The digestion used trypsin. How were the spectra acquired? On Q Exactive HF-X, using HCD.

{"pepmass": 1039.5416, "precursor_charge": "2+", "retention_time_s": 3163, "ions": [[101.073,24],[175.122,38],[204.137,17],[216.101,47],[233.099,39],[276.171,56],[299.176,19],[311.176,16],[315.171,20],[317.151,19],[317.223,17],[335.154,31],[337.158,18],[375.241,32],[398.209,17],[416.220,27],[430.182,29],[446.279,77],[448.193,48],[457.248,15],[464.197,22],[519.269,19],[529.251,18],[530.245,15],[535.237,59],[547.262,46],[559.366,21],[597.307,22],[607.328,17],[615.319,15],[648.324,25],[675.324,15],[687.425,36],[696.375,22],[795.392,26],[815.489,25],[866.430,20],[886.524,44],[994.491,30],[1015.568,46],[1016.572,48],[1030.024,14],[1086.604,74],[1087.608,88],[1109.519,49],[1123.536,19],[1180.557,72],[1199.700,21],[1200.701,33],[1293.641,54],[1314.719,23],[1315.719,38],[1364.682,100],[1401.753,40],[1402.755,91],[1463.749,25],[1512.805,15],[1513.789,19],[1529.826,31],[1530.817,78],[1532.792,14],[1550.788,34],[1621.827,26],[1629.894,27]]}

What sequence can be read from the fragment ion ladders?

The precursor's neutral mass is 2077.069 Da, given m/z 1039.5416 and charge 2+.

y ions, from the C-terminus, starting at water plus a proton (19.018):
y1 175.122: +156.104 = R
y2 335.154: +160.032 = C(+57.02)
y3 464.197: +129.043 = E
y4 535.237: +71.040 = A
y5 648.324: +113.087 = L/I
y6 795.392: +147.068 = F
y7 866.430: +71.038 = A
y8 994.491: +128.061 = Q
y9 1109.519: +115.028 = D
y10 1180.557: +71.038 = A
y11 1293.641: +113.084 = L/I
y12 1364.682: +71.041 = A
y13 1463.749: +99.067 = V
y14 1550.788: +87.039 = S
y15 1621.827: +71.039 = A
Taking the last y ion from MH+ leaves 456.25 = an open gap

Beginning at a proton (1.007), read the b ions from the N-terminus:
b 299.176: +298.169 = an open gap
b 457.248: +158.072 = a gap that could be A + S, or G + T
b 615.319: +158.071 = a gap that could be A + S, or G + T

From these steps alone: (298.169 Da)(158.072 Da)ASVALADQAFLAEC(+57.02)R. I and L are not distinguished.

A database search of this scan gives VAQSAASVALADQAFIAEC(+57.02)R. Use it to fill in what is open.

298.169 = VAQ (calculated 298.164)
158.072 = SA (calculated 158.069)
Total: 2077.026 Da calculated, 2077.069 Da from the precursor.

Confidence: fairly high, 90%
Identified fragments: {"101.073": "immonium Q", "175.122": "y1", "299.176": "b3", "317.151": "internal-SAAS", "335.154": "y2", "457.248": "b5", "464.197": "y3", "535.237": "y4", "597.307": "b7-H2O", "615.319": "b7", "648.324": "y5", "696.375": "b8-H2O", "795.392": "y6", "866.430": "y7", "994.491": "y8", "1109.519": "y9", "1180.557": "y10", "1293.641": "y11", "1364.682": "y12", "1463.749": "y13", "1550.788": "y14", "1621.827": "y15"}
Further peaks fit a co-eluting peptide: MTSQVQSDIAEAQQIAVTR [z=2] - b2 233.099, y2 276.171, y3 375.241, y4 446.279, b4 448.193, b5 547.262, y5 559.366, b6 675.324, y6 687.425, y7 815.489, y8 886.524, y9 1015.568, y10 1086.604, y12 1314.719, y13 1401.753